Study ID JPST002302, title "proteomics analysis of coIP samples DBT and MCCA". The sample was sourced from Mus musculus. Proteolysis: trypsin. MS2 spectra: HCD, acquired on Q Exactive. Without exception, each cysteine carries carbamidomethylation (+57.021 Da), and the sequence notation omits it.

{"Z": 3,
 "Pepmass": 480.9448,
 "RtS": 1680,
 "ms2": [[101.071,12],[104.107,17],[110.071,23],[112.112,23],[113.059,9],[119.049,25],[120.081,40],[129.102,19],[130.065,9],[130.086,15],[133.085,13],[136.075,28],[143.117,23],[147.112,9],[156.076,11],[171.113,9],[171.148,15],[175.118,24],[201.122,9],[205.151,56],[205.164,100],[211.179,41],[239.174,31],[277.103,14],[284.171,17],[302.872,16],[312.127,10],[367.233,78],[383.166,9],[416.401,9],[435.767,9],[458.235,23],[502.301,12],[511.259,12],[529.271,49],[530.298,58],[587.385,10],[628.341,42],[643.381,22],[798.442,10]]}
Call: [Delta:H(2)C(2)]-VIQYLAVVASSHK
Chance of being right: 90%
Not ruled out: n/a
Mods: an acetaldehyde adduct on the N-terminus; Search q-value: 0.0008; Species: Mus musculus; Neutral mass: 1439.813 Da; Order not fixed by the main ion series: V1-I2, A6-V7
Fragment annotation:
* 367.23 = b(3)
* 530.30 = b(4)
* 529.27 = y(5)
* 628.34 = y(6)
* 211.18 = a(2)
* 239.17 = b(2)
* 136.08 = Imm-Y
* 458.24 = y(4)
* 110.07 = Imm-H
* 143.12 = internal-AV-CO
* 643.38 = b(5)
* 129.10 = y(1)-H2O
* 284.17 = y(2)
* 130.09 = y(1)-NH3
* 502.30 = a(4)
* 511.26 = y(5)-H2O
* 101.07 = Imm-Q
* 312.13 = internal-SSH
* 798.44 = y(8)
* 147.11 = y(1)
* 383.17 = internal-ASSH
* 171.11 = internal-AV